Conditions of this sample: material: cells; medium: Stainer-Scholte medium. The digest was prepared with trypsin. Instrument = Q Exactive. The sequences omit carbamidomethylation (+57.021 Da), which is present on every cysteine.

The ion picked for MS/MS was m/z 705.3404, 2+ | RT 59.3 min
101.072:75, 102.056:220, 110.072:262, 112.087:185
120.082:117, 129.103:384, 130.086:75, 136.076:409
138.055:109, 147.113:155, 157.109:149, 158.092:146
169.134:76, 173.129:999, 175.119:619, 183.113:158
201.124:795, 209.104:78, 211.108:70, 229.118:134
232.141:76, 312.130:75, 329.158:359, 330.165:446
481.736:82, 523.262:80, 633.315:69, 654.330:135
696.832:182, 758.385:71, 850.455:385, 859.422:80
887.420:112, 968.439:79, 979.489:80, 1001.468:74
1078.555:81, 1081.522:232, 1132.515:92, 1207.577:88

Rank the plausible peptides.
RGDIGSTAENYAR [99%]

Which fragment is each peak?
102.056 [imm(E)]; 112.087 [imm(R-NH3)]; 136.076 [imm(Y)]; 157.109 [y(1)-H2O]; 158.092 [y(1)-NH3]; 175.119 [y(1)]; 312.130 [b(3)-NH3]; 329.158 [b(3)]; 523.262 [y(4)]; 696.832 [precursor-NH3^2]; 758.385 [b(8)]; 859.422 [a(9)]; 887.420 [b(9)]; 968.439 [y(9)]; 1001.468 [b(10)]; 1081.522 [y(10)]